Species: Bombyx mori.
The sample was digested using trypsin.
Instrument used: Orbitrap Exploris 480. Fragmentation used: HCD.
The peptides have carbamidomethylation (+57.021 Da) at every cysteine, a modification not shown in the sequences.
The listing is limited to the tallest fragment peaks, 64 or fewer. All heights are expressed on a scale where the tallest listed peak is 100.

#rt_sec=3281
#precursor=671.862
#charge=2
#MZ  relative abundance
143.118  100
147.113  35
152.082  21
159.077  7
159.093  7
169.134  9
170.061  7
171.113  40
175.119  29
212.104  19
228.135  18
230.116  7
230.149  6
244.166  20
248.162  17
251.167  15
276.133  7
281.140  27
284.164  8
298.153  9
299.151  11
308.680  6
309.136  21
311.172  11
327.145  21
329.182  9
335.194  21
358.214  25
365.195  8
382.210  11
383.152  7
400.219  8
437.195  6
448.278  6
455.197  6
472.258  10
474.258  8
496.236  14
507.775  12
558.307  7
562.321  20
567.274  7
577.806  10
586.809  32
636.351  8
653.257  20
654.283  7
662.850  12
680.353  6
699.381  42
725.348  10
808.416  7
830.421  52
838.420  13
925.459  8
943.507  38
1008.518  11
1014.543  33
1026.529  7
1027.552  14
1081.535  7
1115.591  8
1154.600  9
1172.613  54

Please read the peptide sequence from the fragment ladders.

Given a precursor m/z of 671.862 and a charge of 2+, the neutral mass equals 1341.709 Da.

The y series is read from the C-terminus and starts from water plus a proton (19.018):
y1 147.113: +128.095 = K
y2 248.162: +101.049 = T
y3 335.194: +87.032 = S
y4 448.278: +113.084 = L/I
y5 562.321: +114.043 = N
y6 699.381: +137.060 = H
y7 830.421: +131.040 = M
y8 943.507: +113.086 = L/I
y9 1014.543: +71.036 = A
y10 1115.591: +101.048 = T
y11 1172.613: +57.022 = G
Spacing between the final y ion and MH+: 170.10 = possibly A + V, or G + L/I

From a start of one proton (1.007), the b ions read from the N-terminal end:
b2 171.113: +170.106 = possibly A + V, or G + L/I
b3 228.135: +57.022 = G
b4 329.182: +101.047 = T
b5 400.219: +71.037 = A

Combined: [170.106 Da]GTALMHNLSTK. These steps give only the mass of each gap. Any L could be I.

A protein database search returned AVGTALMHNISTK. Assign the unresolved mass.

170.106 = AV (calculated 170.106)
The whole peptide comes to 1341.707 Da, against 1341.709 measured.

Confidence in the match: 99%
Fragment assignments: 147.113 [y1] | 248.162 [y2] | 335.194 [y3] | 448.278 [y4] | 562.321 [y5] | 699.381 [y6] | 830.421 [y7] | 943.507 [y8] | 472.258 [y8^2+] | 1014.543 [y9] | 507.775 [y9^2+] | 1115.591 [y10] | 1172.613 [y11] | 586.809 [y11^2+] | 171.113 [b2] | 228.135 [b3] | 329.182 [b4] | 400.219 [b5] | 230.149 [y2-H2O] | 1154.600 [y11-H2O] | 577.806 [y11-H2O^2+] | 311.172 [b4-H2O] | 382.210 [b5-H2O] | 143.118 [a2] | 159.077 [int(GT)] | 212.104 [int(GTA-H2O)] | 230.116 [int(GTA)] | 365.195 [int(HNI)] | 383.152 [int(MHN)] | 496.236 [int(LMHN)]